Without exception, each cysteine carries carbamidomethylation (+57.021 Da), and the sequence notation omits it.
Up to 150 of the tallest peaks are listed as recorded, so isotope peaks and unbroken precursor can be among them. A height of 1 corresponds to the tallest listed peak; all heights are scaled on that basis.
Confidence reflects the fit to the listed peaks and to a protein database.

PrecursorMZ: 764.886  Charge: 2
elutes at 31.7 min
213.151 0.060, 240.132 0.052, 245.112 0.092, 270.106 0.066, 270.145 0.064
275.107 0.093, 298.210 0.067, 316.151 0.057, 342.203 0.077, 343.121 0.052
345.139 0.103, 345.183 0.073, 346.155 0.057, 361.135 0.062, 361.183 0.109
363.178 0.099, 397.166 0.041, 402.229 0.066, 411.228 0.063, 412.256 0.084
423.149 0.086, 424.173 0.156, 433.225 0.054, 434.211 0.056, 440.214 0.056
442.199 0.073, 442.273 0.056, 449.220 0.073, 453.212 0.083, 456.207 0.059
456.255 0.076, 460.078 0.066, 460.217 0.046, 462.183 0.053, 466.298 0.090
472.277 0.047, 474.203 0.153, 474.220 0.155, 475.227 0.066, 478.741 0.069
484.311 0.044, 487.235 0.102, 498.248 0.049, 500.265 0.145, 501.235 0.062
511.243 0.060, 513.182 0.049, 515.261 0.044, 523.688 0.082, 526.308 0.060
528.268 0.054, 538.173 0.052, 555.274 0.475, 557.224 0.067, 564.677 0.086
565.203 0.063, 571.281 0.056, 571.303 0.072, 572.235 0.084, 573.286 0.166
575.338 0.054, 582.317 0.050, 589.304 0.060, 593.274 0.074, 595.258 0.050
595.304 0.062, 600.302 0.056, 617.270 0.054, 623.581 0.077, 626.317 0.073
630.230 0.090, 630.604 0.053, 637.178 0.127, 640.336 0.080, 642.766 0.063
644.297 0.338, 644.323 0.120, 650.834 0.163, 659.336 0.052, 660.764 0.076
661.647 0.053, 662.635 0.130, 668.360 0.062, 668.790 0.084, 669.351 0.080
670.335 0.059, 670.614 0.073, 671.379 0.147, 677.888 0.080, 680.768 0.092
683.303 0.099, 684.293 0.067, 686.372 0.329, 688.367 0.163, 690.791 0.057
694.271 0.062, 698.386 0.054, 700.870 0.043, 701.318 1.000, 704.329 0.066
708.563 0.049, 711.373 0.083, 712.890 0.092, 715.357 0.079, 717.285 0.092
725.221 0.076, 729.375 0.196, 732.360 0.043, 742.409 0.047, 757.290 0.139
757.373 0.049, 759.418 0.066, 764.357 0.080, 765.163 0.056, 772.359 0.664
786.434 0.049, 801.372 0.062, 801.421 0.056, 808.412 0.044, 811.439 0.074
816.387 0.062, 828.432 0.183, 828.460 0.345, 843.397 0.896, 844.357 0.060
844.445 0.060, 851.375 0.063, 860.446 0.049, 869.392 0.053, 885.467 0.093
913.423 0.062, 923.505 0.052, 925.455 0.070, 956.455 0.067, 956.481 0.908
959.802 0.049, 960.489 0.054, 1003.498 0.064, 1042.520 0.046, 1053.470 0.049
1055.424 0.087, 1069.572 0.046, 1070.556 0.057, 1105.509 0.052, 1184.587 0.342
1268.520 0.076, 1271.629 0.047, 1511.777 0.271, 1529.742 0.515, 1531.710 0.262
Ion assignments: 240.13 is b3-H2O; 298.21 is internal ILA; 316.15 is internal SDI; 342.20 is internal DIL; 345.18 is b4; 361.14 is internal SASD; 361.18 is y3; 442.20 is b5-H2O; 478.74 is y10++; 555.27 is b6-H2O; 573.29 is b6; 644.30 is y6; 668.36 is b7-H2O; 683.30 is y7-H2O; 684.29 is y7-NH3; 686.37 is b7; 701.32 is y7; 715.36 is y15++; 772.36 is y8; 828.46 is b9; 843.40 is y9; 885.47 is b10; 956.48 is y10; 1069.57 is y11; 1184.59 is y12; 1271.63 is y13
Leading candidate: VSASDILAAGPDAGRE
Estimated confidence: secure
Alternatives: none close
Chemical formula: C63H105N19O25
Backbone bonds with an ion: 10 of 15
From protein: CHASE2 membrane receptor (CCNA_00635, A0A0H3C5X1)
Protein positions: 326-341
Neutral mass: 1527.757 Da
Termini: one end was not made by the enzyme
Stretches of unproven order: S2-A3, P11-A13, G14-E16

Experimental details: The sample originates from Caulobacter vibrioides NA1000. Recorded for this sample: strain: NA1000; medium: PYE. The enzyme used for digestion was trypsin. The measurements were made on timsTOF Pro.